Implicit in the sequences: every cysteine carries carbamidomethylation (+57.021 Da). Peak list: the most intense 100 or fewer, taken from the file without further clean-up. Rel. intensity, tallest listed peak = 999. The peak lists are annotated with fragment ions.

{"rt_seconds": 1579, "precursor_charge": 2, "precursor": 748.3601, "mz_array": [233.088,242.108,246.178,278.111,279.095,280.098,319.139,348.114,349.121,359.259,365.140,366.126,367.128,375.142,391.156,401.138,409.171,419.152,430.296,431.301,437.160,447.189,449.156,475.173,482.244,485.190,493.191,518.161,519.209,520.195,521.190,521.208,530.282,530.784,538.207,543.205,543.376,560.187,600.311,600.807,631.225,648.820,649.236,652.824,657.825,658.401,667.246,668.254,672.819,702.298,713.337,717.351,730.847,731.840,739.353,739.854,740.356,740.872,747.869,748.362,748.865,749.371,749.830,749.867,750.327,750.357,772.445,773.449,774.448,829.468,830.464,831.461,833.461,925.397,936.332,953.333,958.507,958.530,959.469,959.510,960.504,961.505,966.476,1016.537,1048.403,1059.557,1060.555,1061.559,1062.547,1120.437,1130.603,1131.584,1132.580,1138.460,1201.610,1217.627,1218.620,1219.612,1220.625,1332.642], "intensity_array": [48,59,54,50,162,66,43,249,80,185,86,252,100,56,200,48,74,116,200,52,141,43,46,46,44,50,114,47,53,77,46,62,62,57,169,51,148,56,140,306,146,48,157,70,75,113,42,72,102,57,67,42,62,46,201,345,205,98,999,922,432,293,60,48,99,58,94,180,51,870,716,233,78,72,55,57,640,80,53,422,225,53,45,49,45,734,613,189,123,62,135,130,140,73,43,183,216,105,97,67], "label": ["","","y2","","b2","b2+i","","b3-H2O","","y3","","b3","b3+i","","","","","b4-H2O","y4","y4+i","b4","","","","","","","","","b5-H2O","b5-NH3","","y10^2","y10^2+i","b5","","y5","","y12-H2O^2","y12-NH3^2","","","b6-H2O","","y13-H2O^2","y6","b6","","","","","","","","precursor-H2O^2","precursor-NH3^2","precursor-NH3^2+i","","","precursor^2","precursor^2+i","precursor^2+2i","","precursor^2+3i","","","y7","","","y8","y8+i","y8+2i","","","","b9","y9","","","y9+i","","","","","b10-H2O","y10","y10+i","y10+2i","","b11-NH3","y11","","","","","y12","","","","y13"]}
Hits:
1. YN[Deamidated]SATEGNDIALVK: 98%
Precursor mass error: -9.7 ppm
Explained intensity: 67%
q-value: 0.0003
Order not shown by the fragments: V13-K14

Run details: Experimental condition: organism: Macaca fascicularis; material: sperm. The proteins were cleaved with trypsin. Tandem mass spectra were obtained on timsTOF Pro.